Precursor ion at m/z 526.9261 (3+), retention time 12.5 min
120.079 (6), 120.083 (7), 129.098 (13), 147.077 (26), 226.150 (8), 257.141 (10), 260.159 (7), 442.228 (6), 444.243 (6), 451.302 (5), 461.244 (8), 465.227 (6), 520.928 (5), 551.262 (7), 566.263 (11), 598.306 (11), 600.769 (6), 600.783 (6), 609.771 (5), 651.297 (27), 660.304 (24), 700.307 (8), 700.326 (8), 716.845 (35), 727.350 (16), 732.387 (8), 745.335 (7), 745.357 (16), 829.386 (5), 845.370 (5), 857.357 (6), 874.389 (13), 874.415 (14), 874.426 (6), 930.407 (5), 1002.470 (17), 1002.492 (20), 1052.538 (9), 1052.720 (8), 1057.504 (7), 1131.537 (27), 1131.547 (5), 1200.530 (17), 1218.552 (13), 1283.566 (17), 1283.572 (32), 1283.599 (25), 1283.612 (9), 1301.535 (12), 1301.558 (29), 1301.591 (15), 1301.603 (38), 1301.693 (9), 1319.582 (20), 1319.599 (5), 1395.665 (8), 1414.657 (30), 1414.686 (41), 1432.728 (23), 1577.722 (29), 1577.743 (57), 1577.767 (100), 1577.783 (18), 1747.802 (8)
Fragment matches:
  147.077 y2+ +GA
  260.159 y3+ +I
  461.244 b4+
  598.306 b5+ +H
  727.350 b6+ +E
  874.426 b7+ +F
  1002.470 b8+ +Q
  1131.537 b9+ +E
  566.263 b9++
  1218.552 b10+ +S
  609.771 b10++
  1319.599 b11+ +T
  660.304 b11++
  716.845 b12++ +I
  745.357 b13++ +G
  1200.530 b10-H2O+
  600.769 b10-H2O++
  1301.591 b11-H2O+
  651.297 b11-H2O++
  1414.686 b12-H2O+
  520.928 precursor-H2O+++
  120.079 immonium F
Putative peptide: KGQFHEFQESTIGA (confidence 99%)
Modifications: none; Monoisotopic mass: 1577.7474 Da; Mass error: +5.7 ppm; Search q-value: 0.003; Source protein: Ras-related protein Rab-5A (RAB5A, P20339); Location: 42-55; Observed mass: 1577.756 Da; Order not fixed by the main ion series: K1-F4

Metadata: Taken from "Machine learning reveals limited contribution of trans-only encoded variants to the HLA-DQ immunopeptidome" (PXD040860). The sample under study is from Homo sapiens. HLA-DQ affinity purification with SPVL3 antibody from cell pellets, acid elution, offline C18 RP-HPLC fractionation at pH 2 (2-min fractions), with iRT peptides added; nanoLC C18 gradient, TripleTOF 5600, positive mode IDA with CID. Recorded for this sample: run type: fraction series; material: HLA-homozygous B lymphoblastoid cells; medium: RPMI with 15% fetal bovine serum and sodium pyruvate; extract: HLA-DQ-bound peptides (SPVL3 antibody affinity eluate); fraction: RP-HPLC fraction 19. The peptides were analyzed without enzymatic digestion. Acquisition was done on TripleTOF 5600.